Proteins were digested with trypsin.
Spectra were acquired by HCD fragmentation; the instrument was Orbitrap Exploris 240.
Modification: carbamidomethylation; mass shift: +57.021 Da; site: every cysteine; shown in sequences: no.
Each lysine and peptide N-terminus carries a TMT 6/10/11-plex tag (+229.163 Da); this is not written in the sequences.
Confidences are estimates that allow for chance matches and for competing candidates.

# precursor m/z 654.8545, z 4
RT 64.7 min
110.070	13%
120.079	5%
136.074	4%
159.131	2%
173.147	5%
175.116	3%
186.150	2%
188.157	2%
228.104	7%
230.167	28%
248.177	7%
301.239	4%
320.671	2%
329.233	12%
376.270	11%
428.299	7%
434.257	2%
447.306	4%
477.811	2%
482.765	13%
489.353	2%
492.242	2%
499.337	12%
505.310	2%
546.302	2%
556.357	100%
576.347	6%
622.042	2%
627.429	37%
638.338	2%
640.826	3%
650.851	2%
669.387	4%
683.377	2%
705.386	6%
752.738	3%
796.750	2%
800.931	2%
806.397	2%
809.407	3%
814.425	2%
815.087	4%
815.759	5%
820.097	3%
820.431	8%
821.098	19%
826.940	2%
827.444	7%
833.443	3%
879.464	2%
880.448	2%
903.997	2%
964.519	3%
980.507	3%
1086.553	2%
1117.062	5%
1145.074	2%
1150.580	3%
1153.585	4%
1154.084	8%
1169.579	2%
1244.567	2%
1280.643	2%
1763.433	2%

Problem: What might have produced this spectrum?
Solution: MMKDWEKFQEEAK
Assignment confidence: 0.99

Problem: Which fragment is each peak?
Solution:
120.079 imm(F)
230.167 cleaved tag
376.270 y1
447.306 y2
482.765 b4²⁺
492.242 b2
546.302 b7³⁺
576.347 y3
669.387 y7²⁺
705.386 y4
752.738 y12³⁺
826.940 y9²⁺
833.443 y5
964.519 b4
980.507 y6

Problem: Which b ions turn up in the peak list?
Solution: b2, b4 and b7.

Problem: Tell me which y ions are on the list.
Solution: y1, y2, y3, y4, y5, y6, y7, y9 and y12.

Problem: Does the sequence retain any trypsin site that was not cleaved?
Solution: The peptide has 2, after K3 and K7.

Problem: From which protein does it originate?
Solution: Threonine--tRNA ligase 2, cytoplasmic (Tars3, Q8BLY2), residues 374 to 386.